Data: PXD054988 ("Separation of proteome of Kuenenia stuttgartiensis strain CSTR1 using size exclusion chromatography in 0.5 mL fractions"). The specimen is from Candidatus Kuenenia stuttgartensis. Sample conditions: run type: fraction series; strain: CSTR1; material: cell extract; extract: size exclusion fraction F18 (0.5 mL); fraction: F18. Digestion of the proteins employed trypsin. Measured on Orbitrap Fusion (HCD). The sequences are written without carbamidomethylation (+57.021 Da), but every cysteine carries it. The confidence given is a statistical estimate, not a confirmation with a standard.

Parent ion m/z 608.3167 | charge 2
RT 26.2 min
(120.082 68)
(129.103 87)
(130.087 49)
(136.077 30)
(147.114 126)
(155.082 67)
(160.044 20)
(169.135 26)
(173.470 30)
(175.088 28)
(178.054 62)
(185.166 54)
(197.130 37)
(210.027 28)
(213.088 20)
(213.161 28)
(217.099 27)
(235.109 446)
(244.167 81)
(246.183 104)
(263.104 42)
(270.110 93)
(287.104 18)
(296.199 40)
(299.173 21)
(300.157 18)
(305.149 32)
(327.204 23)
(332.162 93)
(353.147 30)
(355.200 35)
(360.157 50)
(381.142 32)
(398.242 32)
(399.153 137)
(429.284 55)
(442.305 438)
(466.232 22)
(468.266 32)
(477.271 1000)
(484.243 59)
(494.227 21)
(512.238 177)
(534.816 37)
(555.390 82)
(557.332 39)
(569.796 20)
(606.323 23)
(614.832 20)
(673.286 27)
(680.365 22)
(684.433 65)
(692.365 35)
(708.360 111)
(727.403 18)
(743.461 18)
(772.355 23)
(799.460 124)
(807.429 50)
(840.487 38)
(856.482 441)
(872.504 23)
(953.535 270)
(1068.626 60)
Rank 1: DFPGDEIPVVK 0.99
Mods: none; Chemical formula: C56H86N12O18; Calculated monoisotopic mass: 1214.6183 Da; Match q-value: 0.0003; Specificity: one end was not made by the enzyme; Residues the ladder does not order: D1-F2, P8-V9
Assignments:
120.082	F immonium
129.103	y1-H2O
130.087	y1-NH3
147.114	y1
155.082	int(PG)
169.135	int(PV-CO)
197.130	int(PV)
235.109	a2
246.183	y2
263.104	b2
270.110	int(PGD)
296.199	int(PVV)
332.162	a3
360.157	b3
399.153	int(PGDE)
442.305	y4
468.266	y9-H2O++
477.271	y9++
512.238	int(PGDEI)
555.390	y5
684.433	y6
799.460	y7
856.482	y8
953.535	y9